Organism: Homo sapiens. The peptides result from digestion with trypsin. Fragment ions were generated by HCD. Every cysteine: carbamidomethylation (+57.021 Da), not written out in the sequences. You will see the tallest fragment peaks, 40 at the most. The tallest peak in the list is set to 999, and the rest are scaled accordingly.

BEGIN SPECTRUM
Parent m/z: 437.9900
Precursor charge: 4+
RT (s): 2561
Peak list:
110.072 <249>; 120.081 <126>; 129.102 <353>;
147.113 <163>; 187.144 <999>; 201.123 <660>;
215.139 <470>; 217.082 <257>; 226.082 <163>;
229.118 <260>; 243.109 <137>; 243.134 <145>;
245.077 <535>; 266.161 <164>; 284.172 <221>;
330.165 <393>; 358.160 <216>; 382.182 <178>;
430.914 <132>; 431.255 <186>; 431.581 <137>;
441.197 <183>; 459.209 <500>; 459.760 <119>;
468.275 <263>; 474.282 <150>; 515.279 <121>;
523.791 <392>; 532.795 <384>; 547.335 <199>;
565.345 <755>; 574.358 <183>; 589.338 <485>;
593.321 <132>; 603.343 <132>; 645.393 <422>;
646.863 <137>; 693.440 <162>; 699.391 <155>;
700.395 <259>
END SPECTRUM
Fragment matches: 187.144: a2; 565.345: y5; 201.123: int. LD-CO; 245.077: int. DE; 459.209: b4; 589.338: y10(2+); 215.139: b2; 330.165: b3; 523.791: y9-H2O(2+); 532.795: y9(2+); 129.102: y1-H2O; 468.275: y8(2+); 229.118: int. LD; 217.082: int. DE-CO; 110.072: immonium H; 284.172: y2; 358.160: int. LDE; 441.197: b4-H2O; 266.161: y2-H2O; 147.113: y1; 693.440: y6; 243.134: int. EI; 243.109: int. NQ; 459.760: y8-NH3(2+)
Best match: TLDEILENQKPALHK
Conf.: fairly confident, 90%
Calculated monoisotopic mass: 1747.9468 Da; Intensity explained: 75%; Order not shown by the fragments: T1-L2, N8-Q9, P11-L13